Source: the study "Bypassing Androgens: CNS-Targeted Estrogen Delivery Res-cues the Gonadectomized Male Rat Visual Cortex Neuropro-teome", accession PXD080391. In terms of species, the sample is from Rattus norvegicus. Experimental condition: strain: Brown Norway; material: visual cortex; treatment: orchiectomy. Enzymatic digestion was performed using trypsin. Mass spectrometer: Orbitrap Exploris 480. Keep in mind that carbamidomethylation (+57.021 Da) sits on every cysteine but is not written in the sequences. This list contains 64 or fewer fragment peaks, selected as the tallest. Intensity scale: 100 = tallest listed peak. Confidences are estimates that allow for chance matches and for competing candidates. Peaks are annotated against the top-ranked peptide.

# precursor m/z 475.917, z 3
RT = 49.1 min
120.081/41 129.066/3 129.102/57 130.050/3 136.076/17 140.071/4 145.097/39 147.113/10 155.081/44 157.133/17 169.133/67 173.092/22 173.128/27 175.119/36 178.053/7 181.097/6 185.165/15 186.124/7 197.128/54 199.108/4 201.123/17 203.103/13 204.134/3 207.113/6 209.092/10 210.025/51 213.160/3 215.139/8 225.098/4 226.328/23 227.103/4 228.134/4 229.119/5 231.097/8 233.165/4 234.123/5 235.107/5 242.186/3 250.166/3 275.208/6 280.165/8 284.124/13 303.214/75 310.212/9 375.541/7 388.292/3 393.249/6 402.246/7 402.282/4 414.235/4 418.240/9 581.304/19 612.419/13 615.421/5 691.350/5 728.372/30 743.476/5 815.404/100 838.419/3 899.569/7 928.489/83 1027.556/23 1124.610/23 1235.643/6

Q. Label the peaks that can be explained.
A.
175.119 → y1
303.214 → y2
418.240 → y3
581.304 → y4
728.372 → y5
815.404 → y6
928.489 → y7
1027.556 → y8
1124.610 → y9
375.541 → y9+++
173.092 → b2
1235.643 → y10-H2O
155.081 → b2-H2O
284.124 → b3-H2O
145.097 → a2
169.133 → int. PV-CO
173.128 → int. IS-CO
185.165 → int. VI-CO
197.128 → int. PV
199.108 → int. EP-CO
201.123 → int. IS
203.103 → int. TE-CO
207.113 → int. SF-CO
209.092 → int. EP-H2O
213.160 → int. VI
227.103 → int. EP
231.097 → int. TE
235.107 → int. SF
310.212 → int. PVI
120.081 → F immonium
136.076 → Y immonium

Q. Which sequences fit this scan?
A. ATEPVISFYDKR
ID confidence: 0.99
Another precursor seems to contribute: GKDLIGVQNLLKK [z=3] - y1 147.113, b2 186.124, y2 275.208, y3 388.292, b4 414.235, y5 615.421, y6 743.476, y8 899.569